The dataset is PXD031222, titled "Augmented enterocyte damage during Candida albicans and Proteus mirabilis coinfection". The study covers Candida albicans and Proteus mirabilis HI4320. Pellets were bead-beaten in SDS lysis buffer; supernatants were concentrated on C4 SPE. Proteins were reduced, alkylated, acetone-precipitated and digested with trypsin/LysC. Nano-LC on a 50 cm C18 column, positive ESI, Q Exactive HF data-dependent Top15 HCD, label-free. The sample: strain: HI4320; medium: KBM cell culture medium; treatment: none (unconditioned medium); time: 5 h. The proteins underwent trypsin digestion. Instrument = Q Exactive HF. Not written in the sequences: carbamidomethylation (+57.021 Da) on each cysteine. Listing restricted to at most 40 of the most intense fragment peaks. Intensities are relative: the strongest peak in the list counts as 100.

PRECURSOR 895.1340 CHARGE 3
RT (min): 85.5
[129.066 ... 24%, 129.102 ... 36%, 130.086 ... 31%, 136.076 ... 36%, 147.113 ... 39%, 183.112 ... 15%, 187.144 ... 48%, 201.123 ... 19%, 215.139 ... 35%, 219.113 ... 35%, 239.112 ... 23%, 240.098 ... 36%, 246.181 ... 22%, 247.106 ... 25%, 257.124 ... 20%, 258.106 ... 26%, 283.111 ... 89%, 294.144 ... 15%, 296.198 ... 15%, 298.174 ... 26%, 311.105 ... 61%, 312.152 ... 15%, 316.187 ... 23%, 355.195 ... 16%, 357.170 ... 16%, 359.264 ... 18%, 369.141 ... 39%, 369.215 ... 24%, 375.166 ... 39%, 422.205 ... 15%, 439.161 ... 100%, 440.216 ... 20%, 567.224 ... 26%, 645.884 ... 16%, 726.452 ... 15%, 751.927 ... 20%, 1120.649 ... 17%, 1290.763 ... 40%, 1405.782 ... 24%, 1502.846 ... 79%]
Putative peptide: M(+15.99)YQQEVTITAPN(+0.98)GLHTRPAAQLVK (90%)
PTMs: oxidation on M1 and deamidation on N12
Chemical formula: C117H191N33O37S
Monoisotopic mass: 2682.3799 Da
Cleavages seen: 11 of 23
Measured neutral mass: 2682.380 Da
Order not fixed by the main ion series: M1-Y2, E5-A10, G13-L14, H15-R17, P18-Q21
Fragment assignments:
129.102  y(1)-H2O
130.086  y(1)-NH3
136.076  imm. Y
147.113  y(1)
183.112  internal VT-H2O
187.144  internal TI-CO
201.123  internal VT
215.139  internal TI
239.112  internal HT
240.098  internal QE-H2O
246.181  y(2)
247.106  b(2)-CH4SO
257.124  internal QQ
258.106  internal QE
283.111  a(2)
298.174  internal TIT-H2O
311.105  b(2)
316.187  internal TIT
359.264  y(3)
375.166  b(3)-CH4SO
439.161  b(3)
567.224  b(4)
645.884  y(12)++
726.452  y(7)
751.927  y(14)++
1120.649  y(10)
1290.763  y(12)
1405.782  y(13)
1502.846  y(14)